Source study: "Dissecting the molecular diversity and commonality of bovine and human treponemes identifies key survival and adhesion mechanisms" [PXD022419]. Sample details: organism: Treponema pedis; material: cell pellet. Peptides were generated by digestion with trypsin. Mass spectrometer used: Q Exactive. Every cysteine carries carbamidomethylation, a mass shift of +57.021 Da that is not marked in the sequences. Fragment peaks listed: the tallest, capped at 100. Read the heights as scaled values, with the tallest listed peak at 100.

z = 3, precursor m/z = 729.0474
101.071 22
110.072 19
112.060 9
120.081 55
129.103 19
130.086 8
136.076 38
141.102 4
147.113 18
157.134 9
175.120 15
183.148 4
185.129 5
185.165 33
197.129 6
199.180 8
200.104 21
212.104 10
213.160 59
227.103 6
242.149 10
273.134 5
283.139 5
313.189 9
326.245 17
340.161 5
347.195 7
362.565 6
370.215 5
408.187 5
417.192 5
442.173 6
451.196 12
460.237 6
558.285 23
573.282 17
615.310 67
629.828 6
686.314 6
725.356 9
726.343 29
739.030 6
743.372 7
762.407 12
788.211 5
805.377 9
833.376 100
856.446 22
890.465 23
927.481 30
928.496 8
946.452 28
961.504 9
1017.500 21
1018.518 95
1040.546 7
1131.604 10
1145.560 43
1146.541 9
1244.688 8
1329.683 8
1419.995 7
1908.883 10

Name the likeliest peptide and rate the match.
FTDRSPEIAQLAIQGPNAEK (confidence 99%)

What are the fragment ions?
147.11 = y1 | 347.20 = y3 | 558.29 = y5 | 615.31 = y6 | 743.37 = y7 | 856.45 = y8 | 927.48 = y9 | 833.38 = b7 | 417.19 = b7++ | 946.45 = b8 | 1017.50 = b9 | 1145.56 = b10 | 573.28 = b10++ | 629.83 = b11++ | 1329.68 = b12 | 129.10 = y1-H2O | 130.09 = y1-NH3 | 725.36 = y7-H2O | 726.34 = y7-NH3 | 686.31 = b6-H2O | 408.19 = b7-H2O++ | 157.13 = int(IA-CO) | 185.13 = int(IA) | 200.10 = int(AQ) | 212.10 = int(PN) | 227.10 = int(PE) | 242.15 = int(QL) | 283.14 = int(QGP) | 313.19 = int(IAQ) | 340.16 = int(GPNA) | 101.07 = Imm-Q | 120.08 = Imm-F
Probable second peptide in the scan: IVLLGAGASNTTIAR, 2+, precursor 728.93. Ions: 175.12 = y1 | 213.16 = b2 | 326.25 = b3 | 762.41 = y7 | 890.47 = y9 | 961.50 = y10 | 1131.60 = y12 | 1244.69 = y13